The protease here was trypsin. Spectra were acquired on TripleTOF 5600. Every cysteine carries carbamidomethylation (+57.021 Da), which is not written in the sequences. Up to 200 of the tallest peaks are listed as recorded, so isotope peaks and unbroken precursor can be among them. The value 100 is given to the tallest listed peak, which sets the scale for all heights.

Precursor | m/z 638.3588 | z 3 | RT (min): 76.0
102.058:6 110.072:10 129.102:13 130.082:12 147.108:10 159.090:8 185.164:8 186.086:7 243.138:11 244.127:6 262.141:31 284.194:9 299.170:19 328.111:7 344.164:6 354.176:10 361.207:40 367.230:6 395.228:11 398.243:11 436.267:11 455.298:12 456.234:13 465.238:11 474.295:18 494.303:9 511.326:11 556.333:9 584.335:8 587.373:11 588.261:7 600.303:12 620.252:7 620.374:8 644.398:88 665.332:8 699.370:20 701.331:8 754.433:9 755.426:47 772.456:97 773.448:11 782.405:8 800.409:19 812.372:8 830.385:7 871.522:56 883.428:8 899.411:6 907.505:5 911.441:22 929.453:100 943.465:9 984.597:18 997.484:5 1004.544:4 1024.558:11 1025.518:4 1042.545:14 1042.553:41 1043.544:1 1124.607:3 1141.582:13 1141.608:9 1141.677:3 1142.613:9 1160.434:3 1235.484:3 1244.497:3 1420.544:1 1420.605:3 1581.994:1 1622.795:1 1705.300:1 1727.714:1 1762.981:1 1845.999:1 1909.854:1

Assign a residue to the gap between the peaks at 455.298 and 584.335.
Difference 129.037, in line with glutamate (E) (residue mass 129.043).

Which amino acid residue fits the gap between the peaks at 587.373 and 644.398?
For a gap of 57.025, the match is glycine (G), with residue mass 57.021.

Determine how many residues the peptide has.
Peptide length = 18 residues.

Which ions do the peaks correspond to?
929.453	b9
772.456	y7
644.398	y6
871.522	y8
755.426	y7-NH3
361.207	y3
262.141	y2
911.441	b9-H2O
699.370	b7
299.170	int. QGI
800.409	b8
474.295	y4
984.597	y9
1042.545	b10
129.102	a2
456.234	b9-H2O^2
455.298	b5
436.267	y8^2
465.238	b9^2
587.373	y5
398.243	int. LVQG
1141.608	b11
754.433	y7-H2O
1142.613	b11+i
584.335	b6
782.405	b8-H2O
186.086	int. QG
244.127	y2-H2O
907.505	y17^2
1025.518	b10-NH3
1043.544	b10+i

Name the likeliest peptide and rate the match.
VGGKLEDTELVQGIIVDK
Confidence: 99%

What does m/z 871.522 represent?
Peak m/z 871.522 -> y8: the last 8 residues (VQGIIVDK), charge 1+.

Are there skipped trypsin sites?
1 skipped, after K4.

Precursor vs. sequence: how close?
By calculation the m/z is 638.3578, which means an error of +1.5 ppm.